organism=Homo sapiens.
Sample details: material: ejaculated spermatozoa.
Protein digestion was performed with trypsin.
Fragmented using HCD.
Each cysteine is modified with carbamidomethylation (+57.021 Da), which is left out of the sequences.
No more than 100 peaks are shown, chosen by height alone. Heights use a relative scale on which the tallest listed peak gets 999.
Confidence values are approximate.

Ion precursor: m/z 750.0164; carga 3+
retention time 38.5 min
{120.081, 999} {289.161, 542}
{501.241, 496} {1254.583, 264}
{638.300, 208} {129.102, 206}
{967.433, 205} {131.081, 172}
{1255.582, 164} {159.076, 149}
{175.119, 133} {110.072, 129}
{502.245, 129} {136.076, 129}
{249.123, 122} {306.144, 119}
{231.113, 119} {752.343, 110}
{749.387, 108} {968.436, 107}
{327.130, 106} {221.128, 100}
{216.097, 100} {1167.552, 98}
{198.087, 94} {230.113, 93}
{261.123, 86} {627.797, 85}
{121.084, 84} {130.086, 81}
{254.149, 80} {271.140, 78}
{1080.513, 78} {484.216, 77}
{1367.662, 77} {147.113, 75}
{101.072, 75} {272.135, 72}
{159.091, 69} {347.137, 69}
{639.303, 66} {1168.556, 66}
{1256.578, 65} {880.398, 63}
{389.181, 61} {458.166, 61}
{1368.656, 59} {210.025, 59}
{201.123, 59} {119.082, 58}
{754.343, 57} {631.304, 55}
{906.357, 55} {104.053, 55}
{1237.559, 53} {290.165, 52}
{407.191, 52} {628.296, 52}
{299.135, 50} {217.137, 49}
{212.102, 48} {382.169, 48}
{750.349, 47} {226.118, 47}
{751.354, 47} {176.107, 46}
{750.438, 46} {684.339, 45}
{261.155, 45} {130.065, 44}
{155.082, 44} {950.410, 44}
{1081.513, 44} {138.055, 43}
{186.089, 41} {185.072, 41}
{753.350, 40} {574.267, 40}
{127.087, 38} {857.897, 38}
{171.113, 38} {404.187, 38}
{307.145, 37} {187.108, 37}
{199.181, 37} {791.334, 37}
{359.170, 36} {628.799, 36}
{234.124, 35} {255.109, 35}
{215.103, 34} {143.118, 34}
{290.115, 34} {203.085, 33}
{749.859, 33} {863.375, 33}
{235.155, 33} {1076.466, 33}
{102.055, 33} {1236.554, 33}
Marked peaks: 175.119 = y1, 289.161 = y2, 404.187 = y3, 501.241 = y4, 638.300 = y5, 752.343 = y6, 880.398 = y7, 967.433 = y8, 484.216 = y8^2+, 1080.513 = y9, 1167.552 = y10, 1254.583 = y11, 627.797 = y11^2+, 1367.662 = y12, 684.339 = y12^2+, 159.076 = b2, 306.144 = b3, 407.191 = b4, 272.135 = y2-17, 950.410 = y8-17, 1236.554 = y11-18, 1237.559 = y11-17, 389.181 = b4-18, 574.267 = b6-18, 863.375 = b9-18, 131.081 = a2, 186.089 = int. QG, 198.087 = int. SQ-18, 201.123 = int. IS, 203.085 = int. AM, 212.102 = int. TQ-18, 216.097 = int. SQ, 221.128 = int. FT-28, 230.113 = int. TQ, 231.113 = int. FT-18, 249.123 = int. FT, 290.115 = int. SAM, 327.130 = int. PDN, 347.137 = int. GSAM, 101.072 = Imm-Q, 104.053 = Imm-M, 110.072 = Imm-H, 120.081 = Imm-F, 121.084 = Imm-F iso1, 290.165 = y2 iso1, 307.145 = b3 iso1, 502.245 = y4 iso1, 628.296 = y11^2+ iso1, 628.799 = y11^2+ iso2, 639.303 = y5 iso1, 753.350 = y6 iso1, 968.436 = y8 iso1, 1081.513 = y9 iso1, 1168.556 = y10 iso1, 1255.582 = y11 iso1, 1256.578 = y11 iso2, 1368.656 = y12 iso1
ID: SAFTQGSAMISSLSQNHPDNR
Chance of being right: 0.99
Not ruled out: none close
Mods: none
Theoretical neutral mass: 2247.0338 Da
Error: -2.9 ppm
Cleavages seen: 15 of 20
From protein: Cathepsin F (CTSF, Q9UBX1)
Residues: 139-159
Organism: Homo sapiens
Neutral mass: 2247.027 Da
Residues whose order the peaks leave open: S1-A2, Q5-M9